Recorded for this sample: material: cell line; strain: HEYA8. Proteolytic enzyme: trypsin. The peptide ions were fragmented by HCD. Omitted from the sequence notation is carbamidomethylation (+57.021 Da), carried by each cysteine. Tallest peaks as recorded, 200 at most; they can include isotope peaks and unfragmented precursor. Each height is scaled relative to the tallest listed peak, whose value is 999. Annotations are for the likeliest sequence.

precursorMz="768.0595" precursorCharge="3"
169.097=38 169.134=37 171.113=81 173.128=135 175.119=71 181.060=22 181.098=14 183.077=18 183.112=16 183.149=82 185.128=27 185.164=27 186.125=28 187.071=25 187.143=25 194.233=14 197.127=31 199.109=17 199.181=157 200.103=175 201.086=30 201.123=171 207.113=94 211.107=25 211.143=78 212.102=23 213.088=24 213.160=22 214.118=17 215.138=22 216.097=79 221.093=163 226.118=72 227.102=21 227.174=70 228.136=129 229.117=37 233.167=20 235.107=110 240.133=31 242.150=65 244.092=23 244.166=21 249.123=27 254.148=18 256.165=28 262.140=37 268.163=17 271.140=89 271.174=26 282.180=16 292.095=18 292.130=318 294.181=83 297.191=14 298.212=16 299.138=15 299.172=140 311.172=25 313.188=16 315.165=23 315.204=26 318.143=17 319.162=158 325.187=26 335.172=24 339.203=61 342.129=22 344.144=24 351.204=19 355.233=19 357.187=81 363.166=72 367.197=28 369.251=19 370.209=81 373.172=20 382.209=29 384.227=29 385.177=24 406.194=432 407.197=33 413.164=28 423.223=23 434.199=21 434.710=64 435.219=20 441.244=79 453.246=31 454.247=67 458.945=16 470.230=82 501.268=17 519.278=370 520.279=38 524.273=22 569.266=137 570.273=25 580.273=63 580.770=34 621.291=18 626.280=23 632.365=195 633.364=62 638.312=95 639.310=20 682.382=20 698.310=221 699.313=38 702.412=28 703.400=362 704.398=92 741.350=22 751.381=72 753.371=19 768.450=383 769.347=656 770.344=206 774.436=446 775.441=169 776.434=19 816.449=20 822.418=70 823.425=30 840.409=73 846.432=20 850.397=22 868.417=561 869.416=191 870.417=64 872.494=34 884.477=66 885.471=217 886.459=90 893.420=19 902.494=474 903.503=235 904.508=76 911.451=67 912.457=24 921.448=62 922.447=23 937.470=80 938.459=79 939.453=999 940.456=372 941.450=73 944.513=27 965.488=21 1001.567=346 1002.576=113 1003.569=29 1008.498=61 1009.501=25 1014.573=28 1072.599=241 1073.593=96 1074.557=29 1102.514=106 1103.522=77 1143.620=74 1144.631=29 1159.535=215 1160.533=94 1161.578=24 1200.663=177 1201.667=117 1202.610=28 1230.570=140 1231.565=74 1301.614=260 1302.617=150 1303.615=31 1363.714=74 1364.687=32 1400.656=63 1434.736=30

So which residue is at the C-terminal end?
K, that is, lysine.

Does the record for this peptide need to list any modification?
Yes, it carries acetylation on the N-terminus.

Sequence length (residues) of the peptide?
Peptide length = 23 residues.

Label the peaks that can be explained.
262.140 (y2 +DK); 319.162 (y3 +G); 406.194 (y4 +S); 519.278 (y5 +L); 632.365 (y6 +I); 703.400 (y7 +A); 774.436 (y8 +A); 902.494 (y9 +Q); 1001.567 (y10 +V); 1072.599 (y11 +A); 1143.620 (y12 +A); 1200.663 (y13 +G); 1363.714 (y14 +Y); 1434.736 (y15 +A); 569.266 (b5); 698.310 (b6 +E); 868.417 (b8 +AV); 939.453 (b9 +A); 1102.514 (b10 +Y); 1159.535 (b11 +G); 1230.570 (b12 +A); 1301.614 (b13 +A); 1400.656 (b14 +V); 501.268 (y5-H2O); 884.477 (y9-H2O); 885.471 (y9-NH3); 850.397 (b8-H2O); 921.448 (b9-H2O); 215.138 (a2); 840.409 (a8); 911.451 (a9); 171.113 (int AV); 173.128 (int LS-CO); 183.077 (int EA-H2O); 183.112 (int LS-H2O); 185.128 (int AI); 199.181 (int IL-CO); 200.103 (int QA); 201.086 (int EA); 201.123 (int LS); 207.113 (int AY-CO); 212.102 (int NP); 213.088 (int PD); 221.093 (int YG); 227.174 (int IL); 228.136 (int IN); 235.107 (int AY); 242.150 (int AVA); 256.165 (int AAI); 271.140 (int QAA); 292.130 (int AYG); 298.212 (int AIL); 299.172 (int AVQ); 325.187 (int INP); 342.129 (int PDE); 363.166 (int AYGA); 369.251 (int AAIL); 370.209 (int AAVQ); 373.172 (int LSGD); 384.227 (int QAAI); 407.197 (y4 isotope); 520.279 (y5 isotope); 570.273 (b5 isotope); 633.364 (y6 isotope); 699.313 (b6 isotope); 704.398 (y7 isotope); 775.441 (y8 isotope); 869.416 (b8 isotope); 870.417 (b8 2nd isotope); 903.503 (y9 isotope); 904.508 (y9 2nd isotope); 912.457 (a9 isotope); 922.447 (b9-H2O isotope); 940.456 (b9 isotope); 1002.576 (y10 isotope); 1073.593 (y11 isotope); 1103.522 (b10 isotope); 1144.631 (y12 isotope); 1160.533 (b11 isotope); 1201.667 (y13 isotope); 1231.565 (b12 isotope); 1302.617 (b13 isotope); 1303.615 (b13 2nd isotope)

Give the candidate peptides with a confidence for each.
#1 [+42.0106]-SINPDEAVAYGAAVQAAILSGDK (0.99)

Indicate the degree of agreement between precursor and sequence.
The m/z calculates to 768.0569, so the error is +3.4 ppm.

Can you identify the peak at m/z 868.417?
The peak at m/z 868.417 belongs to b8, i.e. the first 8 residues (SINPDEAV), charge 1+.